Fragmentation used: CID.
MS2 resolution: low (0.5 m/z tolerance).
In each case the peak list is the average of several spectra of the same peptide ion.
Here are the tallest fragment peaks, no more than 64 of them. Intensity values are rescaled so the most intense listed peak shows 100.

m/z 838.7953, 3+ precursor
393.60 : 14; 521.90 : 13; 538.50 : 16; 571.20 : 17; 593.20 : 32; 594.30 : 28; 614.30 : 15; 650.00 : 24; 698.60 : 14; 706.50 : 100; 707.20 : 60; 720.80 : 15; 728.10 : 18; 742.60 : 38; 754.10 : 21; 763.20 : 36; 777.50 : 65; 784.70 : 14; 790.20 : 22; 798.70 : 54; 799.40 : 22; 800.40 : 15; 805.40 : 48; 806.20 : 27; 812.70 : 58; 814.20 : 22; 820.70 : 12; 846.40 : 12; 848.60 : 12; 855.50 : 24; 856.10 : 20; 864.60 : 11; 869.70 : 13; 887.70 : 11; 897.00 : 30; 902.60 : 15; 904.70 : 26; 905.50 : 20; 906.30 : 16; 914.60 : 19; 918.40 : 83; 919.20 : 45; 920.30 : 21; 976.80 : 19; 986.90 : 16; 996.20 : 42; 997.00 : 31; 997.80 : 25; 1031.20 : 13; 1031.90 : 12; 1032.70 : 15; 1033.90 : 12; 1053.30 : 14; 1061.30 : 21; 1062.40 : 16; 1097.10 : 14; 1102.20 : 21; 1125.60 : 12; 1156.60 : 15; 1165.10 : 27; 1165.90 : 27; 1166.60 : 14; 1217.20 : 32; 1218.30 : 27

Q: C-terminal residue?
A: R, arginine.

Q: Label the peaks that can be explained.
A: 593.20 is y5+, 706.50 is y6+, 707.20 is y19+++ or b13++, 742.60 is b14++, 798.70 is b15++, 805.40 is y7+, 820.70 is y15++, 914.60 is y17++, 918.40 is y8+, 996.20 is y18++, 1097.10 is b21++, 1165.10 is y21++

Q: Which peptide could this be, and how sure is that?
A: NAPLKYTSALTHDAILVIAEAFR 99%

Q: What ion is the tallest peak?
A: Peak at m/z 706.50, assigned y6+: the last 6 residues (IAEAFR), charge 1+.

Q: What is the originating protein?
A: Glutamate receptor 3 (Gria3, P19492), residues 294 to 316.

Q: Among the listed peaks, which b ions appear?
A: b14, b15 and b21.